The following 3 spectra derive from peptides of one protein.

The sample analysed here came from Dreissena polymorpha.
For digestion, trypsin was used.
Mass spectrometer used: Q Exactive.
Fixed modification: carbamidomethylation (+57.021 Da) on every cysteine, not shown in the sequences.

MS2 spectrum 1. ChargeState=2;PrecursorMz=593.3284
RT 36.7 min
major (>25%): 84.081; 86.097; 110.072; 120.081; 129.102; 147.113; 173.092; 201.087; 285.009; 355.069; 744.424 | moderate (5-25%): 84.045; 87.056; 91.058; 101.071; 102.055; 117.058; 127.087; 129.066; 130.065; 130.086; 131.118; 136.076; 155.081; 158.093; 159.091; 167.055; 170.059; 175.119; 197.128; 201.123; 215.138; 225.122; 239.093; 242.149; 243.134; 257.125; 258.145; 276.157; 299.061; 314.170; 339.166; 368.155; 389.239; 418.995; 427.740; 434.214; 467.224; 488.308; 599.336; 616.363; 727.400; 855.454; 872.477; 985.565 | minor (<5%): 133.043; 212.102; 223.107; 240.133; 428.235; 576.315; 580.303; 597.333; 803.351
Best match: AELQQQVLEK 99%
Matched peaks:
- 86.097: imm L/I
- 201.087: b2
- 129.102: y1-H2O
- 173.092: a2
- 84.081: imm K-NH3
- 147.113: y1
- 744.424: y6
- 102.055: imm E
- 389.239: y3
- 727.400: y6-NH3
- 855.454: y7-NH3
- 985.565: y8
- 84.045: imm E-H2O
- 872.477: y7
- 101.071: imm Q
- 130.086: y1-NH3
- 488.308: y4
- 276.157: y2
- 258.145: y2-H2O
- 616.363: y5
- 314.170: b3
- 427.740: y7-H2O²⁺
- 599.336: y5-NH3
- 428.235: y7-NH3²⁺

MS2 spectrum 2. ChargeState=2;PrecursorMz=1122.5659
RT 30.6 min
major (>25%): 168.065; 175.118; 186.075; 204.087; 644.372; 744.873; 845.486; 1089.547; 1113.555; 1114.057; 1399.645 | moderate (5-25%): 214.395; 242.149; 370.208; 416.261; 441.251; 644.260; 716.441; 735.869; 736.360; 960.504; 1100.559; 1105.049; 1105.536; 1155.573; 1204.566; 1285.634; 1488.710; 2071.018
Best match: LQQALSDQRDEDEKITQAR 99%
Matched peaks:
- 744.873: y12²⁺
- 845.486: y7
- 1114.057: precursor-NH3²⁺
- 1399.645: b12
- 1113.555: precursor-H2O²⁺
- 175.118: y1
- 1089.547: y9
- 735.869: y12-H2O²⁺
- 1155.573: b10
- 960.504: y8
- 716.441: y6
- 736.360: y12-NH3²⁺
- 370.208: b3
- 1204.566: y10
- 242.149: b2
- 441.251: b4

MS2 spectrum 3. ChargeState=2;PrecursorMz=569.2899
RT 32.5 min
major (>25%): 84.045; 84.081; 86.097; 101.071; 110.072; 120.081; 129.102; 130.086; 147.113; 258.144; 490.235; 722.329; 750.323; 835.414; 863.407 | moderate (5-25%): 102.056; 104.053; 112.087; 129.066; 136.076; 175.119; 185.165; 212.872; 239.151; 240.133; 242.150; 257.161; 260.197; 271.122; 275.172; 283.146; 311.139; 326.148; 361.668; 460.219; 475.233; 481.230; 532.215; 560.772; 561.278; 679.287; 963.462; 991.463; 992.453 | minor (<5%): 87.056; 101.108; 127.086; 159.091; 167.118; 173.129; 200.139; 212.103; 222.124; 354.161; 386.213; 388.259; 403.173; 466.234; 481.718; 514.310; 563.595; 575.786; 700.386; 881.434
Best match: MRDEFAIQK 99%
Matched peaks:
- 86.097: imm L/I
- 750.323: b6
- 129.102: y1-H2O
- 84.081: imm K-NH3
- 835.414: a7
- 863.407: b7
- 147.113: y1
- 258.144: y2-NH3
- 101.071: imm Q
- 130.086: y1-NH3
- 84.045: imm E-H2O
- 120.081: imm F
- 722.329: a6
- 257.161: y2-H2O
- 991.463: b8
- 679.287: b5
- 532.215: b4
- 275.172: y2
- 104.053: imm M
- 102.056: imm E
- 271.122: b2-NH3
- 561.278: precursor-NH3²⁺ M+1
- 560.772: precursor-NH3²⁺
- 112.087: imm R-NH3
- 242.150: internal IQ
- 388.259: y3
- 403.173: b3
- 101.108: imm K

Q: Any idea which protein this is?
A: MICOS complex subunit MIC60 (DPMN_163049, A0A9D4EQH3).

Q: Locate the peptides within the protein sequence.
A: AELQQQVLEK (219-228), LQQALSDQRDEDEKITQAR (442-460), MRDEFAIQK (468-476).

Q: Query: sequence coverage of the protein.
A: 5% of the sequence (38 out of 795 residues).